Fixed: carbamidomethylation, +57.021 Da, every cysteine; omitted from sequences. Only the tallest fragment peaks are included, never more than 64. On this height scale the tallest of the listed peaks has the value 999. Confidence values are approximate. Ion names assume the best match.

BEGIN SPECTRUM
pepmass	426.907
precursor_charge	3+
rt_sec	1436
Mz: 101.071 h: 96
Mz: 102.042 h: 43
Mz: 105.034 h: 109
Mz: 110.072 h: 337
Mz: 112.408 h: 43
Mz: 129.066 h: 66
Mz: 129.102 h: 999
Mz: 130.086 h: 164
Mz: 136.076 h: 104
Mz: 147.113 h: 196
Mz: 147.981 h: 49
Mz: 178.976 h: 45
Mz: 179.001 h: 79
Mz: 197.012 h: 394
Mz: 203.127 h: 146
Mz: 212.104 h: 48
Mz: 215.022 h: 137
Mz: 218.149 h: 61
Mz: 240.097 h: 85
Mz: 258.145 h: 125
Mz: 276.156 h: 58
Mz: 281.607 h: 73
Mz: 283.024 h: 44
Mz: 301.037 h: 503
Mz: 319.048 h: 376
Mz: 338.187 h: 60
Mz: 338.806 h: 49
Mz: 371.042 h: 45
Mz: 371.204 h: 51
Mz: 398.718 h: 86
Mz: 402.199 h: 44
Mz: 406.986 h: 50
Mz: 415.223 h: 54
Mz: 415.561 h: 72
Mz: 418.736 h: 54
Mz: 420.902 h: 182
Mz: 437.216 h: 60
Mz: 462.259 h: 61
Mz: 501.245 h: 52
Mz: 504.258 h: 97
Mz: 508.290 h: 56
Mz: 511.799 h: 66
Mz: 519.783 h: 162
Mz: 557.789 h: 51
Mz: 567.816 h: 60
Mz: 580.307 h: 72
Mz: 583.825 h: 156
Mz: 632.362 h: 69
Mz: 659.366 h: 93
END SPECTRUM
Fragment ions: y1 147.11, y2 276.16, y4 504.26, y5 632.36, y7²⁺ 462.26, y8²⁺ 511.80, y1-H2O 129.10, y1-NH3 130.09, y2-H2O 258.15, b2-NH3 240.10, b3-H2O 338.19, b4-H2O 501.25, b9-H2O²⁺ 557.79, a1 101.07, p-H2O³⁺ 420.90, imm(Y) 136.08
Suggested sequence: QQVYKKVEEK (99%)
Modifications: none
Formula: C57H95N15O18
Theoretical neutral mass: 1277.6980 Da
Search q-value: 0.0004
Measured neutral mass: 1277.699 Da

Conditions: Organisms in this study: Homo sapiens and Mus musculus. Proteolytic enzyme: trypsin. Run on Q Exactive.